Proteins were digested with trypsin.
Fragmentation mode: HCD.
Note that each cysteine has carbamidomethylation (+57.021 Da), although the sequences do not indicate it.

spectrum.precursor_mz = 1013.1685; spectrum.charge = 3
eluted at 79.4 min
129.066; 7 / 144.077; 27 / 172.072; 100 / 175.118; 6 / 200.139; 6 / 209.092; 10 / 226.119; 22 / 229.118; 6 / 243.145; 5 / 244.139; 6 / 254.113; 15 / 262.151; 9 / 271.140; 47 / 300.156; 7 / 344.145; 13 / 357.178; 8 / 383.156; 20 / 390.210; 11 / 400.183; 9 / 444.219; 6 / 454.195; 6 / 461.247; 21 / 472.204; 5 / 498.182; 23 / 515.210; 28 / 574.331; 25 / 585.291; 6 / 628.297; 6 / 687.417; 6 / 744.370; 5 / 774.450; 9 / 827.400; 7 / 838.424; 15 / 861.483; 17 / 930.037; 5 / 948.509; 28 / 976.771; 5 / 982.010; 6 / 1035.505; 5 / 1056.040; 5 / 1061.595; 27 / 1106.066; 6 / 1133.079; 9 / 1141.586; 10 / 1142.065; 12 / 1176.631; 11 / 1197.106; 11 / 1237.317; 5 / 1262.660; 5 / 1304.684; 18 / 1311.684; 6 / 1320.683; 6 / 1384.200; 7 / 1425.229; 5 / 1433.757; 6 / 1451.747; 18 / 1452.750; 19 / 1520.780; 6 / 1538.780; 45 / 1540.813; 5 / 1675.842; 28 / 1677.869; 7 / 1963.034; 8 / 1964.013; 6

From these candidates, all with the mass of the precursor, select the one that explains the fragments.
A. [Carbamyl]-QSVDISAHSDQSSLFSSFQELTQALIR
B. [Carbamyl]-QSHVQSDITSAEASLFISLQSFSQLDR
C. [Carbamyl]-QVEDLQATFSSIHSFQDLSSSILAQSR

Option C.

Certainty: firm, 99%
Identified fragments:
y1 175.118
y2 262.151
y3 390.210
y4 461.247
y5 574.331
y6 687.417
y7 774.450
y8 861.483
y9 948.509
y10 1061.595
y11 1176.631
y12 1304.684
y13 1451.747
y14 1538.780
y15 1675.842
y15 2+ 838.424
y18 2+ 982.010
y20 2+ 1106.066
y21 2+ 1141.586
y25 2+ 1384.200
b1 172.072
b2 271.140
b3 400.183
b4 515.210
b5 628.297
b7 827.400
y2-H2O 244.139
y4-NH3 444.219
y13-H2O 1433.757
y14-H2O 1520.780
y22-NH3 2+ 1197.106
b2-NH3 254.113
b3-NH3 383.156
b4-NH3 498.182
a1 144.077
a2 243.145
VE internal 229.118
VED internal 344.145
DLQ internal 357.178
y13 iso1 1452.750